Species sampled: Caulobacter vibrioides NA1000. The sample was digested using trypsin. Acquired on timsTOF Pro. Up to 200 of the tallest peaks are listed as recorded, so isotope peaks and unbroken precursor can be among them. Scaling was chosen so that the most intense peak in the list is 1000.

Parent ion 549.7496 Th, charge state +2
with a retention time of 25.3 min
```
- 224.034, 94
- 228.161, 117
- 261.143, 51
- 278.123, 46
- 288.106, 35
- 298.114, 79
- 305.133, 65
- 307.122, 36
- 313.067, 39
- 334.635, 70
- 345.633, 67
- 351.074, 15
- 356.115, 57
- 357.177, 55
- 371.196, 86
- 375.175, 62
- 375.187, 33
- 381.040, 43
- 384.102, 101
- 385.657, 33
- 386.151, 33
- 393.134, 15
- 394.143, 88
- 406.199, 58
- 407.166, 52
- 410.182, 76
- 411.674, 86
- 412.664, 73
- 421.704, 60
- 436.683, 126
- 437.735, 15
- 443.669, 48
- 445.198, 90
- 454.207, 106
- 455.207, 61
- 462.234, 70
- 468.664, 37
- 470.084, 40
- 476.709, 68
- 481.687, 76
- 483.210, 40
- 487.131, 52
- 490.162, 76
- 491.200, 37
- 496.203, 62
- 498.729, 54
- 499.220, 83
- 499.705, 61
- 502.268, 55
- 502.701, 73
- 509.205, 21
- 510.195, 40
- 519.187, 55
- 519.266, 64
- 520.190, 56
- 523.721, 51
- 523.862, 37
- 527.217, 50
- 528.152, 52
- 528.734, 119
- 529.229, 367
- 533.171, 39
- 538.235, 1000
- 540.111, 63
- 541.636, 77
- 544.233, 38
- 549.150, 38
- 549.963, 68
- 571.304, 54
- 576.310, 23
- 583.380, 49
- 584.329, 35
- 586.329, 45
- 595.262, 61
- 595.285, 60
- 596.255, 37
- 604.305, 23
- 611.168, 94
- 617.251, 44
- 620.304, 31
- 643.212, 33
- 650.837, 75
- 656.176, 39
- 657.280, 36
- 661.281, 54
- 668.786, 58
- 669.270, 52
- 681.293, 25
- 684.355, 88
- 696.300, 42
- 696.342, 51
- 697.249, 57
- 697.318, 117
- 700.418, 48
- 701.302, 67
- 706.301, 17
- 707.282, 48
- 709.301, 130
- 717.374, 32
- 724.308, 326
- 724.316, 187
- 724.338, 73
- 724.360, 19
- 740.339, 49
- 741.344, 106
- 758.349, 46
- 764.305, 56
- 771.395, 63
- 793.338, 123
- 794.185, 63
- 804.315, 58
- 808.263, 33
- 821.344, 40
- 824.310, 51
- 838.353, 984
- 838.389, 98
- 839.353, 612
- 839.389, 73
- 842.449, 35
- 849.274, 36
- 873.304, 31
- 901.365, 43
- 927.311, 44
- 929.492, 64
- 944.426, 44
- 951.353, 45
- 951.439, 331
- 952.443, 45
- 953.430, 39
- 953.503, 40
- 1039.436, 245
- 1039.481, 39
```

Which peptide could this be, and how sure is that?
1) HGQSQWNLE, highly likely, 95%

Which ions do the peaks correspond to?
y2: 261.14
y3: 375.19
b4: 410.18
b5: 538.24
b6: 724.32
b7: 838.35
b8: 951.44
y3-H2O: 357.18
y4-NH3: 544.23
y6-H2O: 758.35
b3-H2O: 305.13
b6-H2O: 706.30
b6-NH3: 707.28
b7-NH3: 821.34
b7 13C: 839.35
b8 13C: 952.44